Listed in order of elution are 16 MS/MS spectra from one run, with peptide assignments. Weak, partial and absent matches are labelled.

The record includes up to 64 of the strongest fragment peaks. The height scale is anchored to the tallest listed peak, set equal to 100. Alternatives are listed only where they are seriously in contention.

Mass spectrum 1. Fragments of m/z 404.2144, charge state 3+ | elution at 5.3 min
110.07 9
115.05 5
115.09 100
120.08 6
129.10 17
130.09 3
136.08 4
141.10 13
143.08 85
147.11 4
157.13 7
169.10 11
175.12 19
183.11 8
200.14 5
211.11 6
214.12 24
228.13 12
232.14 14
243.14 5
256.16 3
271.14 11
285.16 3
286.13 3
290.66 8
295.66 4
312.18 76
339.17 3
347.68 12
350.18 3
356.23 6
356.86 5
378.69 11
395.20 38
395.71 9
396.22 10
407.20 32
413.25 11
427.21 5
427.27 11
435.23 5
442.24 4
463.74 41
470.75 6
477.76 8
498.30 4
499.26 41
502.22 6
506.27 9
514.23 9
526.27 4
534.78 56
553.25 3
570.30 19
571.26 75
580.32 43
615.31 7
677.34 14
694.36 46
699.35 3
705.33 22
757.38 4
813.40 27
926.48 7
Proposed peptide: AAAALK(+114.04)GSDHR 0.99
Fragment matches:
* 175.12 = y1 +R
* 312.18 = y2 +H
* 427.21 = y3 +D
* 514.23 = y4 +S
* 571.26 = y5 +G
* 286.13 = y5++
* 813.40 = y6 +K(+114.04)
* 407.20 = y6++
* 926.48 = y7 +L
* 463.74 = y7++
* 499.26 = y8++ +A
* 534.78 = y9++ +A
* 356.86 = y9+++
* 570.30 = y10++ +A
* 143.08 = b2 +AA
* 214.12 = b3 +A
* 285.16 = b4 +A
* 553.25 = y5-H2O
* 115.09 = a2
* 256.16 = AAL internal
* 356.23 = LK(+114.04) internal
* 413.25 = LK(+114.04)G internal
* 427.27 = ALK(+114.04) internal
* 498.30 = AALK(+114.04) internal
* 502.22 = K(+114.04)GSD internal
* 110.07 = imm(H)

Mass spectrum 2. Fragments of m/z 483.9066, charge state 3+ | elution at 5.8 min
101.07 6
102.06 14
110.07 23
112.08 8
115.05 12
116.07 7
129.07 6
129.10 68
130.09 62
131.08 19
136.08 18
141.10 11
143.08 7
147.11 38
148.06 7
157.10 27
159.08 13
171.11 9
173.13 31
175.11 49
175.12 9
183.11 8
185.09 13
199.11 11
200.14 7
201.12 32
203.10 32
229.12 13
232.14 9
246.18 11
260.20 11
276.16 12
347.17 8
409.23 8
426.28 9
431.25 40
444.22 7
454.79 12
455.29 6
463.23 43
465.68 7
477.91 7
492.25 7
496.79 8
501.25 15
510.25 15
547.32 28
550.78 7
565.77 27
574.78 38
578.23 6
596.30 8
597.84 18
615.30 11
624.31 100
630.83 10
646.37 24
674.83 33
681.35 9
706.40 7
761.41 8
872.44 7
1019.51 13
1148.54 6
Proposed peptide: TTVEEEKK(+114.04)DKE 0.70; or TTVEEEK(+114.04)KDKE 0.20; or TTVEEEKKDK(+114.04)E 0.10
These differ only in where the modification sits.
Fragment matches under the best match:
* 148.06 = y1 +E
* 276.16 = y2 +K
* 761.41 = y5 +KK(+114.04)D
* 1019.51 = y7 +EE
* 510.25 = y7++
* 1148.54 = y8 +E
* 574.78 = y8++
* 624.31 = y9++ +V
* 674.83 = y10++ +T
* 203.10 = b2 +TT
* 615.30 = y4-H2O
* 872.44 = y6-H2O
* 501.25 = y7-H2O++
* 565.77 = y8-H2O++
* 185.09 = b2-H2O
* 175.11 = a2
* 477.91 = precursor-H2O+++
* 102.06 = imm(E)

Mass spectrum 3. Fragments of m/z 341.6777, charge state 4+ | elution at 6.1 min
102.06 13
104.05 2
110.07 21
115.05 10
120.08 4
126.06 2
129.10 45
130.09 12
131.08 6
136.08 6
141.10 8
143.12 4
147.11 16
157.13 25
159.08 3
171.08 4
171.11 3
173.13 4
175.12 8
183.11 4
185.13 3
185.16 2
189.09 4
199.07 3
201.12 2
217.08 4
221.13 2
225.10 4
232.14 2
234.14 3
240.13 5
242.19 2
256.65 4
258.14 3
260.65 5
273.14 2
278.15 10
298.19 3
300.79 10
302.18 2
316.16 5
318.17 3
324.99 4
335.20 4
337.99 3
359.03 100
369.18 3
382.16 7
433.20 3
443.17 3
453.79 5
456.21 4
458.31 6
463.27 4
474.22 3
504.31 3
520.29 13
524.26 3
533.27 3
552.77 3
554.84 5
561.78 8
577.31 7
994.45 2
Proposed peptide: AIKEESEGK(+114.04)MK 0.98
Fragment matches:
* 147.11 = y1 +K
* 278.15 = y2 +M
* 520.29 = y3 +K(+114.04)
* 260.65 = y3++
* 577.31 = y4 +G
* 185.13 = b2 +AI
* 129.10 = y1-H2O
* 130.09 = y1-NH3
* 157.13 = a2
* 102.06 = imm(E)
* 104.05 = imm(M)

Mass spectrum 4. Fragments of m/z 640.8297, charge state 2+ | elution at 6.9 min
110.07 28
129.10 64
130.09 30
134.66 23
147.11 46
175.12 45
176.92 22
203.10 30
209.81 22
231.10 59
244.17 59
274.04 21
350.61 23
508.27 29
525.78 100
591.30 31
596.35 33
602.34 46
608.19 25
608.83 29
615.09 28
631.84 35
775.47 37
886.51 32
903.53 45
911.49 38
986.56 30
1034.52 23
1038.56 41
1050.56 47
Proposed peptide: TEM(+15.99)QSSK(+114.04)LVK 0.90
Fragment matches:
* 147.11 = y1 +K
* 775.47 = y6
* 903.53 = y7 +Q
* 1050.56 = y8 +M(+15.99)
* 525.78 = y8++
* 231.10 = b2 +TE
* 129.10 = y1-H2O
* 130.09 = y1-NH3
* 886.51 = y7-NH3
* 986.56 = y8-CH4SO
* 203.10 = a2
* 608.83 = precursor-CH4SO++

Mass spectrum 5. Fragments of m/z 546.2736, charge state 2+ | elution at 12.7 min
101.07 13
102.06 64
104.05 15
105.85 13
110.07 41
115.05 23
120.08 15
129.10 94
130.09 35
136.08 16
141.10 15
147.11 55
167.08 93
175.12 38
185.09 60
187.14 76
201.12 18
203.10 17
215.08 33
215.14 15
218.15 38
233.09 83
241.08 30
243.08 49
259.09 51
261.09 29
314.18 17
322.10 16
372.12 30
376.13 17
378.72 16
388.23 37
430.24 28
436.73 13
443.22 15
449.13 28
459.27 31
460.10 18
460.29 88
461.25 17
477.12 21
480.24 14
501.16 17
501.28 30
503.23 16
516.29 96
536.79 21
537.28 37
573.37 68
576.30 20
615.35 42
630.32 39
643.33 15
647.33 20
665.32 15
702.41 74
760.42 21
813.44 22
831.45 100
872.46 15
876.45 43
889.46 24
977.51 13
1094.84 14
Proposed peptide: EMEELK(+114.04)AK 0.99
Fragment matches:
* 147.11 = y1 +K
* 218.15 = y2 +A
* 460.29 = y3 +K(+114.04)
* 573.37 = y4 +L
* 702.41 = y5 +E
* 831.45 = y6 +E
* 261.09 = b2 +EM
* 129.10 = y1-H2O
* 130.09 = y1-NH3
* 201.12 = y2-NH3
* 813.44 = y6-H2O
* 243.08 = b2-H2O
* 372.12 = b3-H2O
* 501.16 = b4-H2O
* 102.06 = a1
* 233.09 = a2
* 104.05 = imm(M)

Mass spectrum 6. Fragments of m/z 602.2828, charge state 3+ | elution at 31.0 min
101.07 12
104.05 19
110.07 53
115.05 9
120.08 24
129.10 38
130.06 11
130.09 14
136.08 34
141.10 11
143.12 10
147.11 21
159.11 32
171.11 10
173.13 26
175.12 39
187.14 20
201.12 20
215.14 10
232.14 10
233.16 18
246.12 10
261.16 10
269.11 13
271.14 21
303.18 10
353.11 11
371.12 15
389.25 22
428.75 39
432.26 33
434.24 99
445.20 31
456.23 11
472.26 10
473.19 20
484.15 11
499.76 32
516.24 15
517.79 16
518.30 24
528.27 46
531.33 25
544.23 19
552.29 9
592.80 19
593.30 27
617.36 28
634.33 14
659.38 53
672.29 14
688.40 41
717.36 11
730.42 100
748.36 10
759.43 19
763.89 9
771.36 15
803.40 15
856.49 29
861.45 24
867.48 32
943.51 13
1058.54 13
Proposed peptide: EGDSMQVDSPAAVEK(+114.04)K 0.99
Fragment matches:
* 147.11 = y1 +K
* 389.25 = y2 +K(+114.04)
* 518.30 = y3 +E
* 617.36 = y4 +V
* 688.40 = y5 +A
* 759.43 = y6 +A
* 856.49 = y7 +P
* 428.75 = y7++
* 943.51 = y8 +S
* 472.26 = y8++
* 1058.54 = y9 +D
* 129.10 = y1-H2O
* 130.09 = y1-NH3
* 634.33 = y11-H2O++
* 371.12 = b4-H2O
* 101.07 = imm(Q)
* 104.05 = imm(M)
Likely also present: FGMHAQVGTVR/2 at m/z 601.81, with y1 175.12, y4 432.26, b4 473.19, b5 544.23, y6 659.38, b6 672.29, y7 730.42, b7 771.36, y8 867.48

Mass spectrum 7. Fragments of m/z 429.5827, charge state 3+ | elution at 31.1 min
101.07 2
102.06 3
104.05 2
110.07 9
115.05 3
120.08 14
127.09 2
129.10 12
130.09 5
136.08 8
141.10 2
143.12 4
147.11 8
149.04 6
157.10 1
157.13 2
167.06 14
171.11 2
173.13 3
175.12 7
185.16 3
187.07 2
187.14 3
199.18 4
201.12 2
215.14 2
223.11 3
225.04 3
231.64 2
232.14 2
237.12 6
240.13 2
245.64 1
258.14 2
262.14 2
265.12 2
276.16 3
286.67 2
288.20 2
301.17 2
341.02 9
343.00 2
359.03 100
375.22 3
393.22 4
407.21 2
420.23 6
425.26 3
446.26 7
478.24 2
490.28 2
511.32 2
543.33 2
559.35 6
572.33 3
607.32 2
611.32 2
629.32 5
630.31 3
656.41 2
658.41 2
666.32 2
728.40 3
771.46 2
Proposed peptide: TK(+114.04)EGVVLAVEK 0.99
Fragment matches:
* 147.11 = y1 +K
* 276.16 = y2 +E
* 375.22 = y3 +V
* 446.26 = y4 +A
* 559.35 = y5 +L
* 658.41 = y6 +V
* 237.12 = b3++ +TK(+114.04)E
* 629.32 = b5 +GV
* 728.40 = b6 +V
* 129.10 = y1-H2O
* 130.09 = y1-NH3
* 258.14 = y2-H2O
* 611.32 = b5-H2O
* 102.06 = imm(E)

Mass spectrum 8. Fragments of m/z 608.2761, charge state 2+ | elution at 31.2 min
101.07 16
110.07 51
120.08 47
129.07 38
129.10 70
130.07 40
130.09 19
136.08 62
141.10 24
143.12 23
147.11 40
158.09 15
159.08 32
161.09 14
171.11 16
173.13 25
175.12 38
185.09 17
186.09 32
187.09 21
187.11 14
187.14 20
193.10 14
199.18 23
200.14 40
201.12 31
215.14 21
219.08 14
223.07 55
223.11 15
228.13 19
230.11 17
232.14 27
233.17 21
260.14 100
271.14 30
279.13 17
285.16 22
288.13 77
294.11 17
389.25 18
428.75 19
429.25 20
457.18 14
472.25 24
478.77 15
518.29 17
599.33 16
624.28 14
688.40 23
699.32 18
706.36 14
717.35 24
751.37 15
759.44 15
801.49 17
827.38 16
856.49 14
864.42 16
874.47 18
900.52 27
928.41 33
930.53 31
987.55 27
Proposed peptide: TWTQK(+114.04)YAM(+15.99)G 0.99
Fragment matches:
* 223.07 = y2 +M(+15.99)G
* 294.11 = y3 +A
* 457.18 = y4 +Y
* 699.32 = y5 +K(+114.04)
* 827.38 = y6 +Q
* 928.41 = y7 +T
* 288.13 = b2 +TW
* 159.08 = y2-CH4SO
* 230.11 = y3-CH4SO
* 864.42 = y7-CH4SO
* 260.14 = a2
* 472.25 = TQK(+114.04) internal
* 624.28 = K(+114.04)YAM(+15.99) internal
* 101.07 = imm(Q)
* 136.08 = imm(Y)

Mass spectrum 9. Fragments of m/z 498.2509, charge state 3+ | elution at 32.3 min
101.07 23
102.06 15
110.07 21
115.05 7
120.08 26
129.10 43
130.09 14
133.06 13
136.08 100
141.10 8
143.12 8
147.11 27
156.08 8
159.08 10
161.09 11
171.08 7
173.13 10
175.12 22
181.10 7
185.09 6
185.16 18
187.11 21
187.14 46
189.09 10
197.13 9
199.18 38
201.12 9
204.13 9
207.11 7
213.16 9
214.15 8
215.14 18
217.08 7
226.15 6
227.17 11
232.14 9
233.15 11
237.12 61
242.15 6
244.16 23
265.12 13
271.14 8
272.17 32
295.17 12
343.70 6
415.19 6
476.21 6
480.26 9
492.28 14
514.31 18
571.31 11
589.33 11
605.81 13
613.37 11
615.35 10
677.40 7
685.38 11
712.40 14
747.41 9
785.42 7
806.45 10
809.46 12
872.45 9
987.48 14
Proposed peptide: TYQIDSGDVK(+114.04)PR 0.99
Fragment matches:
* 175.12 = y1 +R
* 272.17 = y2 +P
* 514.31 = y3 +K(+114.04)
* 613.37 = y4 +V
* 785.42 = y6 +GD
* 872.45 = y7 +S
* 987.48 = y8 +D
* 265.12 = b2 +TY
* 605.81 = y10-H2O++
* 237.12 = a2
* 101.07 = imm(Q)
* 136.08 = imm(Y)

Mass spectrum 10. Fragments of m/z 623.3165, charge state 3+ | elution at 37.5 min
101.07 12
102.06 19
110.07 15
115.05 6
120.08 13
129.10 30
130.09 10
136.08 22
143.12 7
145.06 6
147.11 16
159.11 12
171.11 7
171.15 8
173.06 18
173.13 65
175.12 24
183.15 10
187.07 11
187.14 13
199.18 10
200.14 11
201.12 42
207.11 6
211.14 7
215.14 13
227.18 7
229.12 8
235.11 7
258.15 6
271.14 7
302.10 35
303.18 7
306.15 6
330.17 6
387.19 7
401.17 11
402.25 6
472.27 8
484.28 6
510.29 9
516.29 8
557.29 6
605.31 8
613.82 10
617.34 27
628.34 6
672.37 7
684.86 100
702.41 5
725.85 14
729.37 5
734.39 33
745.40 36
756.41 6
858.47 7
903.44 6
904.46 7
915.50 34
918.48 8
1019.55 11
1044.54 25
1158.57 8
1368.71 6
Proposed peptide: DGEVVPLDEK(+114.04)STSHLK 0.99
Fragment matches:
* 147.11 = y1 +K
* 484.28 = y4 +SHL
* 672.37 = y6 +ST
* 1158.57 = y9 +DEK(+114.04)
* 1368.71 = y11 +PL
* 684.86 = y11++
* 734.39 = y12++ +V
* 173.06 = b2 +DG
* 302.10 = b3 +E
* 401.17 = b4 +V
* 129.10 = y1-H2O
* 130.09 = y1-NH3
* 145.06 = a2
* 102.06 = imm(E)
* 110.07 = imm(H)

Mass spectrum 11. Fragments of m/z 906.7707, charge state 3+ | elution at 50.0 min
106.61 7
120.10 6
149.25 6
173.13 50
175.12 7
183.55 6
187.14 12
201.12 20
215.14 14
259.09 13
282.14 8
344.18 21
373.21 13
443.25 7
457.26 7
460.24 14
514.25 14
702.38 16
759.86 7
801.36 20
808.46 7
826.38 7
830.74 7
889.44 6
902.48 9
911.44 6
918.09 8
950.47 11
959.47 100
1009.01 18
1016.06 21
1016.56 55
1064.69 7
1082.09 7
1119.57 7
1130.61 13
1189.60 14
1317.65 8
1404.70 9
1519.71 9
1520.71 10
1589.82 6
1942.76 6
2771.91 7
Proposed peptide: SIEEENVPTTVDSGAADTTVK(+114.04)SPEK 0.90
Fragment matches:
* 373.21 = y3 +PEK
* 460.24 = y4 +S
* 702.38 = y5 +K(+114.04)
* 902.48 = y7 +TV
* 1189.60 = y10 +ADT
* 1317.65 = y12 +GA
* 1404.70 = y13 +S
* 1519.71 = y14 +D
* 959.47 = y18++
* 1009.01 = y19++ +V
* 201.12 = b2 +SI
* 801.36 = b7
* 950.47 = y18-H2O++
* 173.13 = a2
* 259.09 = EE internal
* 514.25 = PTTVD internal
* 1520.71 = y14 iso1

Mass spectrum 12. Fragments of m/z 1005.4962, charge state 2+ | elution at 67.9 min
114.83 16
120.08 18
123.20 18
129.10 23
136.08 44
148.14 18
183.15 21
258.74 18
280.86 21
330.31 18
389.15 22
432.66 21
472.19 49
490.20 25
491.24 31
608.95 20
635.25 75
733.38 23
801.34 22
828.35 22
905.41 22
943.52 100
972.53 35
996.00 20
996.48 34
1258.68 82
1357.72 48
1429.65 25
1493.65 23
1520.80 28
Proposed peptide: (+42.01)-AMSGTYVTDVPLK(+114.04)GSAEK 0.90
Fragment matches:
* 491.24 = y5
* 733.38 = y6 +K(+114.04)
* 943.52 = y8 +PL
* 1258.68 = y11 +TDV
* 1357.72 = y12 +V
* 1520.80 = y13 +Y
* 389.15 = b4
* 490.20 = b5 +T
* 129.10 = y1-H2O
* 472.19 = b5-H2O
* 635.25 = b6-H2O
* 996.48 = precursor-H2O++
* 136.08 = imm(Y)

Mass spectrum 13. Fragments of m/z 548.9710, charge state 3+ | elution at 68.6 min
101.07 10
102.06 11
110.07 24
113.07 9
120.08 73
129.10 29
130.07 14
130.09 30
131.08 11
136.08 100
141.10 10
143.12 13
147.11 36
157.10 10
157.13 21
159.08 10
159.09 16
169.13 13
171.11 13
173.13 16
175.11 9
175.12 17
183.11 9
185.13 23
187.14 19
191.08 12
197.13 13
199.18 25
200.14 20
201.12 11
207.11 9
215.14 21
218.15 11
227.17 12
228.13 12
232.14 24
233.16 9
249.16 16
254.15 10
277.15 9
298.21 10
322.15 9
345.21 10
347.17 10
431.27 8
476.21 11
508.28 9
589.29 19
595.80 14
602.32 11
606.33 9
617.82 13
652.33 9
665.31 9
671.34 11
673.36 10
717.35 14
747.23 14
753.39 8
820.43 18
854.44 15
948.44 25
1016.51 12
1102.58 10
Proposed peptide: TTNILLDEK(+114.04)WVAK 0.90
Fragment matches:
* 147.11 = y1 +K
* 218.15 = y2 +A
* 1102.58 = y8
* 129.10 = y1-H2O
* 130.09 = y1-NH3
* 200.14 = y2-H2O
* 201.12 = y2-NH3
* 175.11 = a2
* 102.06 = imm(E)
* 159.09 = imm(W)

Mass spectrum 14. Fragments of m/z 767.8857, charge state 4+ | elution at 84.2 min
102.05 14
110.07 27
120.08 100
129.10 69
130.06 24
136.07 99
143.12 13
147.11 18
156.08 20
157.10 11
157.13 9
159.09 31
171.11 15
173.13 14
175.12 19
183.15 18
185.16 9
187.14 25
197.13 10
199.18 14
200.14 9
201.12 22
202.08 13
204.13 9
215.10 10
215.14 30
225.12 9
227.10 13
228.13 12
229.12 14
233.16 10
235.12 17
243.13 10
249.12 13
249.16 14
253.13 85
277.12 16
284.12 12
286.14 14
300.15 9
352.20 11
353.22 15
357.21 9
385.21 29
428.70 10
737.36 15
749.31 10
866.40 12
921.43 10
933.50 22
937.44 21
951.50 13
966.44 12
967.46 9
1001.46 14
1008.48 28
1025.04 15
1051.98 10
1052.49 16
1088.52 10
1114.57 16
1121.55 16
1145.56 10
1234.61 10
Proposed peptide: KLELPADPSYLYDVDDIIAAEGSM(+15.99)K(+114.04)GK 0.90
Fragment matches:
* 147.11 = y1 +K
* 204.13 = y2 +G
* 737.36 = y6
* 866.40 = y7 +E
* 937.44 = y8 +A
* 1008.48 = y9 +A
* 1121.55 = y10 +I
* 921.43 = y16++
* 951.50 = b9
* 1114.57 = b10 +Y
* 129.10 = y1-H2O
* 353.22 = b3-H2O
* 933.50 = b9-H2O
* 284.12 = PAD internal
* 385.21 = IAAE internal
* 102.05 = imm(E)
* 136.07 = imm(Y)

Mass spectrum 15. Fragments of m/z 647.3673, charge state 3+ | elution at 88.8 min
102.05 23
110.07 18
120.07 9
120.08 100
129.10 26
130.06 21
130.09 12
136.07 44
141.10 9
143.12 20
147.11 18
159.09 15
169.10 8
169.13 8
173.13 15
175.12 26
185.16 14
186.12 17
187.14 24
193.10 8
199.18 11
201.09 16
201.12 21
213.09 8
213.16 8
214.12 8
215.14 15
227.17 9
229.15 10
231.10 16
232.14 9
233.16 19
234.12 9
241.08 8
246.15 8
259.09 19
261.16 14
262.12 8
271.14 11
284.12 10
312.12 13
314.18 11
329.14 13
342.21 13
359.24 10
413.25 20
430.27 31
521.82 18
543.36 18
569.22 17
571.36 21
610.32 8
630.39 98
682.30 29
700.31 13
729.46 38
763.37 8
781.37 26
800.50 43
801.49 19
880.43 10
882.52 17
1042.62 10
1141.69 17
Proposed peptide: EEAEQLVVK(+114.04)AVSLAIAR 0.99
Fragment matches:
* 175.12 = y1 +R
* 246.15 = y2 +A
* 359.24 = y3 +I
* 430.27 = y4 +A
* 543.36 = y5 +L
* 630.39 = y6 +S
* 729.46 = y7 +V
* 800.50 = y8 +A
* 521.82 = y9++ +K(+114.04)
* 1141.69 = y10 +V
* 571.36 = y10++
* 259.09 = b2 +EE
* 700.31 = b6
* 342.21 = y3-NH3
* 413.25 = y4-NH3
* 241.08 = b2-H2O
* 312.12 = b3-H2O
* 569.22 = b5-H2O
* 682.30 = b6-H2O
* 781.37 = b7-H2O
* 880.43 = b8-H2O
* 102.05 = a1
* 231.10 = a2
* 173.13 = SL-CO internal
* 185.16 = LV-CO internal
* 201.09 = EA internal
* 201.12 = SL internal
* 213.16 = LV internal
* 314.18 = K(+114.04)A internal
* 329.14 = AEQ internal

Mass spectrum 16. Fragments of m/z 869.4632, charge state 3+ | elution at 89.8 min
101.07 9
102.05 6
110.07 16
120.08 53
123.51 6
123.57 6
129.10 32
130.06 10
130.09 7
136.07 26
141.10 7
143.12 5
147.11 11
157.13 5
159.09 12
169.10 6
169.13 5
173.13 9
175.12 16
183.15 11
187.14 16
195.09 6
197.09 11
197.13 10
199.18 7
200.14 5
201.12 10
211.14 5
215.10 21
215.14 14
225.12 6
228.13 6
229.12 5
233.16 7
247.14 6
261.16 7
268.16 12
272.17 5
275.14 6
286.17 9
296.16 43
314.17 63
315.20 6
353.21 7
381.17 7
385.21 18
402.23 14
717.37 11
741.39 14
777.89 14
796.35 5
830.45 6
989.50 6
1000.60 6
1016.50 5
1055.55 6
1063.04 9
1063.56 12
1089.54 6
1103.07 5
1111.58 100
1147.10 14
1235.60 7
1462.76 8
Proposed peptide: (+42.01)-ATVAPPADQATDLLQK(+114.04)LSLDSPAK 0.90
Fragment matches:
* 147.11 = y1 +K
* 315.20 = y3 +PA
* 402.23 = y4 +S
* 717.37 = y7 +SLD
* 830.45 = y8 +L
* 1063.04 = y19++
* 1111.58 = y20++ +P
* 1147.10 = y21++ +A
* 215.10 = b2 +(+42.01)-AT
* 314.17 = b3 +V
* 385.21 = b4 +A
* 1103.07 = b20++
* 129.10 = y1-H2O
* 130.09 = y1-NH3
* 200.14 = y2-H2O
* 201.12 = y2-NH3
* 197.09 = b2-H2O
* 296.16 = b3-H2O
* 286.17 = a3
* 141.10 = AP-CO internal
* 169.10 = AP internal
* 229.12 = DL internal
* 268.16 = VAP internal
* 381.17 = PPAD internal
* 101.07 = imm(Q)

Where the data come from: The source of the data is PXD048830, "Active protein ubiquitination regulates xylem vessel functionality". The sample was prepared from Arabidopsis thaliana. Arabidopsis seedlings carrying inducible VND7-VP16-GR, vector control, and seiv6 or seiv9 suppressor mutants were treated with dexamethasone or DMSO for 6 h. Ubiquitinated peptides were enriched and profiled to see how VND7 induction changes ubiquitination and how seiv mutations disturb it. Sample details: material: seedling; treatment: dexamethasone (DEX); dose: 10 uM; time: 6 h; medium: Murashige and Skoog medium; extract: ubiquitin remnant (K-ε-GG) peptide immunoprecipitation. Protease: trypsin. Instrument: Q Exactive Plus (fragmentation by HCD).